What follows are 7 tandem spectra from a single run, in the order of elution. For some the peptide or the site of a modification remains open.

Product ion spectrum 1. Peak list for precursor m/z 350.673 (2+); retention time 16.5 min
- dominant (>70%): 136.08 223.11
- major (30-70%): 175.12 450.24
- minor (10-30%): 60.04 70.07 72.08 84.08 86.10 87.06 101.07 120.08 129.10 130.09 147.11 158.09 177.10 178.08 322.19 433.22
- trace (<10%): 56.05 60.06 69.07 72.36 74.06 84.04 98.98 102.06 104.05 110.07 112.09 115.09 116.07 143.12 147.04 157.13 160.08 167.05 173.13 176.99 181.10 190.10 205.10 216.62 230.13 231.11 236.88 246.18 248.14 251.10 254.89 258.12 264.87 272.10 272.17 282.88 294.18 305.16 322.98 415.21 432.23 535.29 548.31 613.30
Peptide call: unassigned

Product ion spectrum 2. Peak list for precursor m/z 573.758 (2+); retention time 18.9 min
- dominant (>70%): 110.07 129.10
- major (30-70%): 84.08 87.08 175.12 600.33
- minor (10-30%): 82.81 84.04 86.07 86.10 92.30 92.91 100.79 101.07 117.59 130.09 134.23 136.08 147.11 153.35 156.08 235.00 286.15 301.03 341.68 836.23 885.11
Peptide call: no reliable match

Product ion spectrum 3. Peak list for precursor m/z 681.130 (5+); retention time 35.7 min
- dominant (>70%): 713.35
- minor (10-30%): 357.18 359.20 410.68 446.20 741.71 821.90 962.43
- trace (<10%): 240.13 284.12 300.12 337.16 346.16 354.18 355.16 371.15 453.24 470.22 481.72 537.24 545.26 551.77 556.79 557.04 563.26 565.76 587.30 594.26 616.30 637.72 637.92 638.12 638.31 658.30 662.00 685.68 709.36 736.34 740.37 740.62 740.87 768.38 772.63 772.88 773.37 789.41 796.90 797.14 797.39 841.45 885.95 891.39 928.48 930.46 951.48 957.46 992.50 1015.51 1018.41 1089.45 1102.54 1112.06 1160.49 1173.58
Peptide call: ESPEGAAHQEAAPAAGGVKPSDAVASSSKPAADSPR with an M+1 precursor (fairly confident, 90%)
Formula: C141H226N44O54
Explained intensity: 70%
Order taken from the database: E1-S2, P3-A12, G16-V18, S21-V24, A32-D33, S34-R36
Annotated peaks: 240.13 [internal AAP] | 284.12 [internal PEG] | 300.12 [internal PSD] | 337.16 [internal AHQ] | 354.18 [internal PAAGG] | 355.16 [internal PEGA] | 357.18 [y7²⁺] | 359.20 [y3] | 371.15 [internal SPEG] | 453.24 [internal PAAGGV] | 470.22 [internal PSDAV] | 545.26 [y5] | 551.77 [y11²⁺] | 563.26 [internal PEGAAH] | 587.30 [y12²⁺] | 616.30 [y6] | 637.72 [y34⁵⁺] | 637.92 [y34⁵⁺ 13C] | 638.12 [y34⁵⁺ 13C2] | 638.31 [y34⁵⁺ 13C3] | 662.00 [y21³⁺] | 685.68 [y22³⁺] | 709.36 [y23³⁺] | 713.35 [y7] | 741.71 [y24³⁺] | 773.37 [y16²⁺] | 821.90 [y17²⁺] | 841.45 [y8] | 885.95 [y18²⁺] | 928.48 [y9] | 992.50 [y21²⁺] | 1015.51 [y10] | 1018.41 [b10-H2O] | 1089.45 [b11-H2O] | 1102.54 [y11] | 1112.06 [y24²⁺] | 1160.49 [b12-H2O] | 1173.58 [y12]

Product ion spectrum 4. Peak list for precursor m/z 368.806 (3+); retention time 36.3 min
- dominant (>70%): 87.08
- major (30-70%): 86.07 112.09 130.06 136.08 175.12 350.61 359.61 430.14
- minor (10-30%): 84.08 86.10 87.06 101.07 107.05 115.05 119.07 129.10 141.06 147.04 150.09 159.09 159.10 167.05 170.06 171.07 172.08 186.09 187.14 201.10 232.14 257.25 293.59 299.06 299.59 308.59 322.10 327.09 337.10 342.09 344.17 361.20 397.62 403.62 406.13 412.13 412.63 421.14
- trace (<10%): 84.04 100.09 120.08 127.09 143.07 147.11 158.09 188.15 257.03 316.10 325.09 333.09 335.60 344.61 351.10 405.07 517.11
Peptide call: unidentified

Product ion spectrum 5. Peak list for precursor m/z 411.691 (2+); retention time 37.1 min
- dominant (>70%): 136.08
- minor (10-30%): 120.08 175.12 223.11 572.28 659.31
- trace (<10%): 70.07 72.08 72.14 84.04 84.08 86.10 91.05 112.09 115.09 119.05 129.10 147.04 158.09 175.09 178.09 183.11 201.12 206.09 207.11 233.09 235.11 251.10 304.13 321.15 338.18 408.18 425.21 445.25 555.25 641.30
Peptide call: unknown

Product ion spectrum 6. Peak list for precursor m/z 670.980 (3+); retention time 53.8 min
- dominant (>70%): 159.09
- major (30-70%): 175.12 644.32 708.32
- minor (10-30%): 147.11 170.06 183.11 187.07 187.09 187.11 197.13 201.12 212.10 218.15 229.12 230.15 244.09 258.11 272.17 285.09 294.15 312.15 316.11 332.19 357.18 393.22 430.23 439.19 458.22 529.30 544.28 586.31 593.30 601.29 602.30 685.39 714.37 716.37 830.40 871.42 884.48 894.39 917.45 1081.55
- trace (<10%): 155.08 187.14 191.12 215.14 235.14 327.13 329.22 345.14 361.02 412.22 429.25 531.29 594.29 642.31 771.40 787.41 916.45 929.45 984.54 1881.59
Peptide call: no peptide assigned

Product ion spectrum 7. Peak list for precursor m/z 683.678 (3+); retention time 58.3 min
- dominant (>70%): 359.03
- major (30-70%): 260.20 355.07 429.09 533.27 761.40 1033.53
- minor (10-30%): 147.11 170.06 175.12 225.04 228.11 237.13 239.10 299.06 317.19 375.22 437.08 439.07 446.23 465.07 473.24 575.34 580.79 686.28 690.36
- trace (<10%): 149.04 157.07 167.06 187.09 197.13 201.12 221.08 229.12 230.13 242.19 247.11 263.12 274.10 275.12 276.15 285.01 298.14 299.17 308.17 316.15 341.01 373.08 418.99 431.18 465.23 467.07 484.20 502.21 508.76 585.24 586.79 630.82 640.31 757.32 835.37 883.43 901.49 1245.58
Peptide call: unassigned

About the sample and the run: The sample is from Nitrospira moscoviensis. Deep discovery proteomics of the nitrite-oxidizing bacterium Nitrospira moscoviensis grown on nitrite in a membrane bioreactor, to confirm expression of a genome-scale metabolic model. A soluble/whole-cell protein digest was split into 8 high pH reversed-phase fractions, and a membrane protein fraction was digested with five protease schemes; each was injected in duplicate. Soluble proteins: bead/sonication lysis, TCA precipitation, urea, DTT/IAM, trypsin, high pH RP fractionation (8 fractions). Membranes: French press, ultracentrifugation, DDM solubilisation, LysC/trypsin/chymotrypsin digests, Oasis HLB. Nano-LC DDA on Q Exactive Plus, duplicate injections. Sample details: run type: fraction series; strain: M-1; genome: NZ_CP011801.1; material: cells; medium: NOB mineral salts medium with nitrite; setting: membrane bioreactor, steady state; extract: soluble protein fraction, high pH reversed-phase fractionated; fraction: high pH fraction 3. Proteins were digested with trypsin.